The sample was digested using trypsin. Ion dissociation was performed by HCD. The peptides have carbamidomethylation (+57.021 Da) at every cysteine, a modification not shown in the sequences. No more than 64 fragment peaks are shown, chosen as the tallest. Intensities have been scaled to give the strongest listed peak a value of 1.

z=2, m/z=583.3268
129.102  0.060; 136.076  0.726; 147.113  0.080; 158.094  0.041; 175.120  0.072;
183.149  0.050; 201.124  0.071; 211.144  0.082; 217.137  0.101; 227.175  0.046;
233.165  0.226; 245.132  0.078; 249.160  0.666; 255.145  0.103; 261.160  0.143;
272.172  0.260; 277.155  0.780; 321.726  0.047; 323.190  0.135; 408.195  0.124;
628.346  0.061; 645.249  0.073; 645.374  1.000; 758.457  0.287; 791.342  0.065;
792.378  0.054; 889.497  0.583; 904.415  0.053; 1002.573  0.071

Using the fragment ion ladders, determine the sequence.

Precursor neutral mass is 1164.639 Da (m/z 583.3268, charge state 2+).

With water plus a proton (19.018) as the starting point, the y ladder from the C-terminus reads:
y1 175.120: +156.102 = R
y2 272.172: +97.052 = P
y(n) 645.374: +373.202 = a stretch that the mass alone does not identify
y(n) 758.457: +113.083 = L/I
y(n) 889.497: +131.040 = M
y(n) 1002.573: +113.076 = L/I
MH+ - last y ion: 163.07 = Y

b fragments, read from the N-terminus, starting with one proton (1.007):
b2 277.155: +276.148 = maybe L/I + Y; order not shown
b3 408.195: +131.040 = M

Result: YLML{373.202}PR, incomplete where a mass is shown. I and L are not distinguished.

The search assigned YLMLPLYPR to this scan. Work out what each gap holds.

- PLY: calculated 373.200, observed 373.202
Calculated mass 1164.637 Da; observed 1164.639 Da.

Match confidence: 0.99
Fragment annotation: 175.120 y1 +R | 272.172 y2 +P | 645.374 y5 +PLY | 323.190 y5++ | 758.457 y6 +L | 889.497 y7 +M | 1002.573 y8 +L | 277.155 b2 +YL | 408.195 b3 +M | 158.094 y1-NH3 | 255.145 y2-NH3 | 628.346 y5-NH3 | 249.160 a2 | 183.149 internal-LP-CO | 211.144 internal-LP | 217.137 internal-LM-CO | 245.132 internal-LM | 136.076 Y immonium